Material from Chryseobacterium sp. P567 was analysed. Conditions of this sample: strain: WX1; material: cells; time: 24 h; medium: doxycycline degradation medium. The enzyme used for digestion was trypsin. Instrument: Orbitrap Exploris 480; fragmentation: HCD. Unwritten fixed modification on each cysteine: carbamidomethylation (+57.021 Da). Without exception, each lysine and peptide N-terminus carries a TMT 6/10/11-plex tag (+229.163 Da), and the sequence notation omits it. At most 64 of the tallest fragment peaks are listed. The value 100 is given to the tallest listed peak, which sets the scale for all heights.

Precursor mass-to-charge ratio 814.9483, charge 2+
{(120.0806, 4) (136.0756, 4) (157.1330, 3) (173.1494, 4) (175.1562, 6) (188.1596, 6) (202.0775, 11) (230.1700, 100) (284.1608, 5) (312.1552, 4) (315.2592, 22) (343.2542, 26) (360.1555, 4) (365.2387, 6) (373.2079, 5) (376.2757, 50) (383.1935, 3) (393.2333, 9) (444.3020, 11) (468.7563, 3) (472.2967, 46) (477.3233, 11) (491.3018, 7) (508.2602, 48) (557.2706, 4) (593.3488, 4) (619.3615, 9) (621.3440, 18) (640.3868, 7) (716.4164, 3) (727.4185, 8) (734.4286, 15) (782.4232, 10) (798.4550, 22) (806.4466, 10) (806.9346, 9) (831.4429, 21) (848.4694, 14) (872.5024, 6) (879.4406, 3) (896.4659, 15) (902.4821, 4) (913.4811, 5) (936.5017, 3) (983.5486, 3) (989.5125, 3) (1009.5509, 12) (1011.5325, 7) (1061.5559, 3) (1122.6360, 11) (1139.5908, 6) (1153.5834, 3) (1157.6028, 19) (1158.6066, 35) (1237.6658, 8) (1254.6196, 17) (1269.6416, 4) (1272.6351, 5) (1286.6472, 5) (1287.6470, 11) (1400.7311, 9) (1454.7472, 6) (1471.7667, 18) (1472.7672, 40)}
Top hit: IEPFDASYTK 99%
Modifications: only the fixed ones | Matched intensity: 47% | Cleavages seen: 8 of 9 | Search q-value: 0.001 | Precursor neutral mass: 1627.882 Da
Peak labels: 376.2757 [y1], 477.3233 [y2], 640.3868 [y3], 727.4185 [y4], 798.4550 [y5], 913.4811 [y6], 1157.6028 [y8], 1286.6472 [y9], 343.2542 [b1], 472.2967 [b2], 716.4164 [b4], 831.4429 [b5], 902.4821 [b6], 989.5125 [b7], 1139.5908 [y8-18], 315.2592 [a1], 444.3020 [a2], 360.1555 [internal PFD], 120.0806 [imm(F)], 136.0756 [imm(Y)], 230.1700 [whole tag]